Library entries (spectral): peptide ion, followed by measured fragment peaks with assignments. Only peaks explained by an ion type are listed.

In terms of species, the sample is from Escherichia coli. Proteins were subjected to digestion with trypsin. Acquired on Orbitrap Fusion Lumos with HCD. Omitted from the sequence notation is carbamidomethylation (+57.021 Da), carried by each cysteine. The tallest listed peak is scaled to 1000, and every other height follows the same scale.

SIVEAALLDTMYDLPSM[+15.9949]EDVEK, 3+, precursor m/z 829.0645
173.1290 181 <a2+>, 201.1241 199 <b2+>, 300.1929 76 <b3+>, 475.7126 417 <y8++>, 532.2547 107 <y9++>,
553.3005 91 <b6-H2O+>, 571.3109 124 <b6+>, 684.3956 142 <b7+>, 797.4801 87 <b8+>, 853.3644 71 <y7+>,
886.4195 146 <y8-CH4SO+>, 950.4171 1000 <y8+>, 1013.5546 101 <b10+>, 1063.5024 121 <y9+>, 1341.5928 140 <y11+>,
1422.6880 90 <b13+>
Probability: 99%

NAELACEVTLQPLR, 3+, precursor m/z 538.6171
175.1195 189 <y1+>, 186.0880 180 <b2+>, 315.1310 208 <b3+>, 385.2572 563 <y3+>, 513.3157 652 <y4+>,
626.4009 437 <y5+>, 727.4493 1000 <y6+>, 788.3281 307 <b7+>, 826.5178 220 <y7+>
Probability: 99%